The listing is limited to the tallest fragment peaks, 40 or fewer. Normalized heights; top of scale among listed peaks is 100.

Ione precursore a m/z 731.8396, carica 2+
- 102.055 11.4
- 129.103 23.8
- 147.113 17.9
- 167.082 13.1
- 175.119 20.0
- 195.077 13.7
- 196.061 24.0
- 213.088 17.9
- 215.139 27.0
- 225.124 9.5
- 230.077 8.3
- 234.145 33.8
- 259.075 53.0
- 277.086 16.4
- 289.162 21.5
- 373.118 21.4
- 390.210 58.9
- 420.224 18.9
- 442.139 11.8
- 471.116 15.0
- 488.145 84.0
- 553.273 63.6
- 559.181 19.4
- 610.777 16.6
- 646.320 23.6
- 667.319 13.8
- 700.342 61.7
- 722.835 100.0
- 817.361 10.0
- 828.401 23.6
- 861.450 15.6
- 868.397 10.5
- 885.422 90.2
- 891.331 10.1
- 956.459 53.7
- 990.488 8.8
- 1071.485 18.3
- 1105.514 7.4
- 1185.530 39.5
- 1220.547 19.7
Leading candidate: ELDDEKSPEWSK [99%]
Mods: none; Elemental formula: C63H95N15O25; Monoisotopic mass: 1461.6624 Da; Precursor error: +1.6 ppm; Share of listed intensity explained: 32%; Measured neutral mass: 1461.665 Da; Residues whose order the peaks leave open: K6-S7, P8-E9
Assignments: 722.835 [parent-H2O(2+)] | 234.145 [y_2] | 215.139 [a_2] | 129.103 [y_1-H2O] | 646.320 [y_5] | 1220.547 [y_10] | 420.224 [y_3] | 147.113 [y_1] | 610.777 [y_10(2+)] | 861.450 [y_7] | 667.319 [y_11(2+)] | 102.055 [a_1] | 817.361 [b_7] | 225.124 [b_2-H2O] | 990.488 [y_8] | 1105.514 [y_9]
Likely interfering peptide: EM(ox)NDAGQFYTNR [z=2] - 175.119 [y_1] | 277.086 [b_2] | 289.162 [y_2] | 390.210 [y_3] | 553.273 [y_4] | 700.342 [y_5] | 828.401 [y_6] | 885.422 [y_7] | 956.459 [y_8] | 1071.485 [y_9] | 1185.530 [y_10]

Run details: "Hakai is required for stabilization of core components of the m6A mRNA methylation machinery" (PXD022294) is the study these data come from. Origin (species): Drosophila melanogaster. The study asks how the E3 ubiquitin ligase Hakai contributes to the m6A mRNA methyltransferase complex in Drosophila S2R+ cells. Proteome analyses compared Hakai-depleted cells with lacZ dsRNA control cells using SILAC forward and reverse label swaps, and label-free proteomes were acquired for control knockdowns. Experimental condition: strain: S2R+; material: cells; genotype: control knockdown (lacZ dsRNA). Protein cleavage by trypsin. Instrument used: Q Exactive Plus. Fragmentation used: HCD.